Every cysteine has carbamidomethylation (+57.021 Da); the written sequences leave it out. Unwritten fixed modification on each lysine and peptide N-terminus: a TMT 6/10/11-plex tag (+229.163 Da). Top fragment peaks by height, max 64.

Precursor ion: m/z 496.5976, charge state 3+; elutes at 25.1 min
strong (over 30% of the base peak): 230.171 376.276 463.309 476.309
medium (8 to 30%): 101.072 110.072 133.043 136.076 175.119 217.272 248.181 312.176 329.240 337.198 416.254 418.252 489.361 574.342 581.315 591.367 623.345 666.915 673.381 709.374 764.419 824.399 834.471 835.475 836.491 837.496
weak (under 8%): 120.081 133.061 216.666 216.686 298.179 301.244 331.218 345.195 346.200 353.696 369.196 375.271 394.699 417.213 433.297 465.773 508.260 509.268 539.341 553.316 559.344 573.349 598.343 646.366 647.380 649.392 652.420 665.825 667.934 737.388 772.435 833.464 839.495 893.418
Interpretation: VFM(ox)NCQSK
Estimated probability: 0.99
PTMs: oxidation on M3 | Elemental formula: C58[13C]8H108N14[15N]2O18S2 | Precursor mass error: +2.1 ppm | Bonds covered: 7 of 7 | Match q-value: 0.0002 | Measured neutral mass: 1486.771 Da | Residues whose order the peaks leave open: none
Labelled peaks: y(1) +K (376.276), y(2) +S (463.309), y(3) +Q (591.367), b(1) +V (329.240), b(2) +F (476.309), b(3) +M(ox) (623.345), b(4) +N (737.388), y(3)-NH3 (574.342), b(3)-CH4SO (559.344), a(1) (301.244), Q immonium (101.072), F immonium (120.081), C(cam) immonium (133.043), whole tag (230.171)

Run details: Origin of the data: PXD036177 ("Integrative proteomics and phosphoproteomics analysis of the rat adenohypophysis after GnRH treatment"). Species: Rattus norvegicus. Conditions of this sample: material: adenohypophysis; multiplexed conditions: negative control and GnRH (gonadorelin) treated. Digestion: trypsin. The peptide ions were fragmented by HCD; the mass spectrometer was Q Exactive HF.